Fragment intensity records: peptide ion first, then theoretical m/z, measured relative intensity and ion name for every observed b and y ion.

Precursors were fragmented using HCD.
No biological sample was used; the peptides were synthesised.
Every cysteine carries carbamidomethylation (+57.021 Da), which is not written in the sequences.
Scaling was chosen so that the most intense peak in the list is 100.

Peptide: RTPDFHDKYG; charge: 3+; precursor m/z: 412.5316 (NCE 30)
1. 239.103/8 (y2)
2. 258.156/9 (b2)
3. 310.145/38 (y5++)
4. 367.198/5 (y3)
5. 377.685/5 (b6++)
6. 383.680/32 (y6++)
7. 435.199/16 (b7++)
8. 470.236/100 (b4)
9. 482.225/14 (y4)
10. 489.719/2 (y8++)
11. 499.246/13 (b8++)
12. 617.304/21 (b5)
13. 619.283/12 (y5)
14. 754.363/2 (b6)
15. 766.352/1 (y6)
16. 869.390/3 (b7)

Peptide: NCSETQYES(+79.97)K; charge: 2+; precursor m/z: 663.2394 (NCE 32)
1. 275.081/100 (b2)
2. 314.111/20 (y2)
3. 362.113/14 (b3)
4. 443.154/7 (y3)
5. 491.155/7 (b4)
6. 606.217/34 (y4)
7. 835.323/28 (y6)
8. 964.366/16 (y7)
9. 1051.398/79 (y8)

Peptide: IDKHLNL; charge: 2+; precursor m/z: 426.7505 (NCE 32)
1. 132.102/51 (y1)
2. 229.118/54 (b2)
3. 246.145/29 (y2)
4. 304.182/9 (b5++)
5. 312.695/9 (y5++)
6. 357.213/8 (b3)
7. 361.203/32 (b6++)
8. 370.208/38 (y6++)
9. 494.272/98 (b4)
10. 496.288/45 (y4)
11. 607.356/56 (b5)
12. 624.383/38 (y5)
13. 721.399/24 (b6)
14. 739.410/100 (y6)

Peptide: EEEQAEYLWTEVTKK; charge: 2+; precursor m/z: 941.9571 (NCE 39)
1. 147.113/43 (y1)
2. 259.092/100 (b2)
3. 275.208/51 (y2)
4. 376.255/100 (y3)
5. 388.135/26 (b3)
6. 475.324/57 (y4)
7. 587.231/11 (b5)
8. 604.366/32 (y5)
9. 705.414/62 (y6)
10. 716.273/4 (b6)
11. 891.493/55 (y7)
12. 1004.578/23 (y8)
13. 1167.641/23 (y9)
14. 1296.683/15 (y10)
15. 1367.721/17 (y11)

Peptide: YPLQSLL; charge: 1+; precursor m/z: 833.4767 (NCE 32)
1. 132.102/7 (y1)
2. 245.186/10 (y2)
3. 261.123/100 (b2)
4. 374.207/53 (b3)
5. 460.277/18 (y4)
6. 502.266/88 (b4)
7. 589.298/43 (b5)
8. 670.413/30 (y6)
9. 702.382/25 (b6)

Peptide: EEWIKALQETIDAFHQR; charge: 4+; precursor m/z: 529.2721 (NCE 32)
1. 175.119/18 (y1)
2. 220.622/13 (y3++)
3. 259.092/18 (b2)
4. 294.156/4 (y4++)
5. 303.178/33 (y2)
6. 329.675/27 (y5++)
7. 387.188/43 (y6++)
8. 440.236/45 (y3)
9. 443.730/29 (y7++)
10. 494.254/31 (y8++)
11. 519.611/50 (y13+++)
12. 557.306/30 (y14+++)
13. 558.775/30 (y9++)
14. 587.305/37 (y4)
15. 619.332/33 (y15+++)
16. 622.805/13 (y10++)
17. 658.342/42 (y5)
18. 679.347/7 (y11++)
19. 714.865/31 (y12++)
20. 773.369/100 (y6)
21. 778.913/24 (y13++)
22. 835.455/6 (y14++)
23. 886.453/21 (y7)
24. 987.501/17 (y8)
25. 1116.543/5 (y9)

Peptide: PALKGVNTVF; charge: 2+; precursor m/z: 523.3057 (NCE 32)
1. 166.086/69 (y1)
2. 169.097/32 (b2)
3. 265.155/15 (y2)
4. 282.181/13 (b3)
5. 340.708/6 (b7++)
6. 382.719/67 (y7++)
7. 391.232/31 (b8++)
8. 410.276/11 (b4)
9. 440.766/6 (b9++)
10. 467.298/7 (b5)
11. 566.366/26 (b6)
12. 636.335/3 (y6)
13. 680.409/23 (b7)
14. 764.430/26 (y7)
15. 781.457/100 (b8)
16. 877.514/6 (y8)
17. 880.525/13 (b9)
18. 948.551/3 (y9)

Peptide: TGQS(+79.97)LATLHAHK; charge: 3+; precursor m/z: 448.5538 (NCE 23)
1. 147.113/23 (y1)
2. 159.076/58 (b2)
3. 246.638/13 (y4++)
4. 284.172/8 (y2)
5. 287.135/15 (b3)
6. 353.703/22 (y6++)
7. 355.209/16 (y3)
8. 389.222/30 (y7++)
9. 445.764/26 (y8++)
10. 454.133/5 (b4)
11. 492.268/23 (y4)
12. 529.263/45 (y9++)
13. 593.292/16 (y10++)
14. 599.274/22 (b11++)
15. 605.352/14 (y5)
16. 621.803/100 (y11++)
17. 706.399/13 (y6)